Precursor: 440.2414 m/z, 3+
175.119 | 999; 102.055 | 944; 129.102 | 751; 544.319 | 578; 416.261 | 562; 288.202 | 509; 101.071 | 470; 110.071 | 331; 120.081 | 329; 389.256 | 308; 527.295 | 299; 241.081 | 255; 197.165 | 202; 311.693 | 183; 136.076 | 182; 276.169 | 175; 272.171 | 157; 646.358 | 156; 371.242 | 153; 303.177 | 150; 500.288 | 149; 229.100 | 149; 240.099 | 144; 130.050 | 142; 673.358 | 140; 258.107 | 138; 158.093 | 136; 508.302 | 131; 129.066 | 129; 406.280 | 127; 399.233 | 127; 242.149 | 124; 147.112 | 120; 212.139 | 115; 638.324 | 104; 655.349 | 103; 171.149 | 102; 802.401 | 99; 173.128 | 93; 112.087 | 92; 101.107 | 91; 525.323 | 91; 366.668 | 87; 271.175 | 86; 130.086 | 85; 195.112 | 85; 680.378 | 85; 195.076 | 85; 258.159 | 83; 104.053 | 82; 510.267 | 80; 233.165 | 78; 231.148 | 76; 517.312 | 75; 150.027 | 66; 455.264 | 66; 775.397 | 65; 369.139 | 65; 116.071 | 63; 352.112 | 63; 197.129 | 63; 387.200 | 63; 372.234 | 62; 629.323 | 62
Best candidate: KFLQEEQQLR
Match confidence: high
Mods: none
Monoisotopic mass: 1317.7041 Da
Intensity explained: 60%
Bonds covered: 8 of 9
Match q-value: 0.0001
From protein: Trichohyalin (TCHH, Q07283)
Organism: Homo sapiens
Marked peaks:
101.071 → imm. Q
101.107 → a1
102.055 → imm. E
112.087 → imm. R-NH3
120.081 → imm. F
158.093 → y1-NH3
175.119 → y1
240.099 → QE-H2O internal
242.149 → LQ internal
258.107 → QE internal
258.159 → b2-H2O
271.175 → y2-NH3
276.169 → b2
288.202 → y2
371.242 → b3-H2O
389.256 → b3
399.233 → y3-NH3
416.261 → y3
500.288 → b4-NH3
517.312 → b4
527.295 → y4-NH3
544.319 → y4
629.323 → b5-NH3
646.358 → b5
655.349 → y5-H2O
673.358 → y5
775.397 → b6
802.401 → y6

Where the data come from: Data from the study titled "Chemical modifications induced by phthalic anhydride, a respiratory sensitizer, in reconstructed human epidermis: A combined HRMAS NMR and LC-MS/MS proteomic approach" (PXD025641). Source species: Homo sapiens. Proteins were proteolysed with trypsin. What were the spectra measured on? Q Exactive HF.